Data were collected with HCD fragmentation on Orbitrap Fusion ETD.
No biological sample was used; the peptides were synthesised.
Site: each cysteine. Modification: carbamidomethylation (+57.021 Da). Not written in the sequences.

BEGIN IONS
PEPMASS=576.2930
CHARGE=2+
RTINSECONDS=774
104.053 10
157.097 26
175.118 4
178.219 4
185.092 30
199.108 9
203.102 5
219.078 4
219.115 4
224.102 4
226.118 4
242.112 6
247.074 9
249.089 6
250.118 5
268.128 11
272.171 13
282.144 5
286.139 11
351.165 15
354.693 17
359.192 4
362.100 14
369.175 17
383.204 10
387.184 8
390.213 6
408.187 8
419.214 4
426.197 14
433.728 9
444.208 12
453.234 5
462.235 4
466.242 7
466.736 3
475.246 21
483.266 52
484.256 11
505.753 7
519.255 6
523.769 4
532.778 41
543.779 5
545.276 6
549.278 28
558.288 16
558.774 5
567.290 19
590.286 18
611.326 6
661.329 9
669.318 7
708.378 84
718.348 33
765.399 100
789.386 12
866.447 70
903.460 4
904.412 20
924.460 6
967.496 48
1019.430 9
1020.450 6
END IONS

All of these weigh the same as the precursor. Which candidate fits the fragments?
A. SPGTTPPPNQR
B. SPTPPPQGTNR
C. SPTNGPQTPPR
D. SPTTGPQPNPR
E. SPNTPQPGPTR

SPTTGPQPNPR (D). Matched b and y ions: 10 for A, 10 for B, 9 for C, 18 for D and 5 for E.

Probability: 99%
What each peak is:
- 157.097: a2
- 175.118: y1
- 185.092: b2
- 199.108: PT internal
- 203.102: TT internal
- 226.118: PQ internal
- 268.128: b3-H2O
- 272.171: y2
- 286.139: b3
- 354.693: y6 2+
- 359.192: a4
- 369.175: b4-H2O
- 383.204: y7 2+
- 387.184: b4
- 426.197: b5-H2O
- 433.728: y8 2+
- 444.208: b5
- 466.242: y4-NH3
- 475.246: y9-H2O 2+
- 483.266: y4
- 484.256: y9 2+
- 523.769: y10-H2O 2+
- 532.778: y10 2+
- 567.290: precursor-H2O 2+
- 611.326: y5
- 669.318: b7
- 708.378: y6
- 765.399: y7
- 866.447: y8
- 967.496: y9